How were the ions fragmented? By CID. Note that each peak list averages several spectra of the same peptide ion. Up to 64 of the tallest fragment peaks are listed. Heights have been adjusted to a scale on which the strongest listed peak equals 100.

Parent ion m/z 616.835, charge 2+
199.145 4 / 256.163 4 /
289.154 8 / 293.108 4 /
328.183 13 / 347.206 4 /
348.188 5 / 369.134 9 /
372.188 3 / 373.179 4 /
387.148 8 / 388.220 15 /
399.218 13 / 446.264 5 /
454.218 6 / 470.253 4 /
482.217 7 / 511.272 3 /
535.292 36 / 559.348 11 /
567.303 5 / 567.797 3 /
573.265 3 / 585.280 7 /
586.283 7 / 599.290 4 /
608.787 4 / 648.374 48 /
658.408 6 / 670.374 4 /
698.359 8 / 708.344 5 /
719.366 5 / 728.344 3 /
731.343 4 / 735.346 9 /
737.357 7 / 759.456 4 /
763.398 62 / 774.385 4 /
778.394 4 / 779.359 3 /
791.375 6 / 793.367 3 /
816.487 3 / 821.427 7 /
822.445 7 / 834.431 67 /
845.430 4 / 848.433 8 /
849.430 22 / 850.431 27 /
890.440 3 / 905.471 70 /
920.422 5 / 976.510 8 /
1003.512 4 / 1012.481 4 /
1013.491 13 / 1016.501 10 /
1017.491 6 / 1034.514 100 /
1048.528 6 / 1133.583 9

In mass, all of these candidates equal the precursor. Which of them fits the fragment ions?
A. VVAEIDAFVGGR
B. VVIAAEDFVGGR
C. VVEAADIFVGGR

Option C: VVEAADIFVGGR.

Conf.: 99%
Fragment matches:
| m/z | ion |
|---|---|
| 199.145 | b2 |
| 289.154 | y3 |
| 328.183 | b3 |
| 387.148 | int EAAD |
| 388.220 | y4 |
| 399.218 | b4 |
| 470.253 | b5 |
| 535.292 | y5 |
| 567.303 | y11 2+ |
| 567.797 | y11 2+ M+1 |
| 585.280 | b6 |
| 648.374 | y6 |
| 670.374 | a7 |
| 698.359 | b7 |
| 763.398 | y7 |
| 834.431 | y8 |
| 845.430 | b8 |
| 905.471 | y9 |
| 1016.501 | y10-H2O |
| 1017.491 | y10-NH3 |
| 1034.514 | y10 |
| 1133.583 | y11 |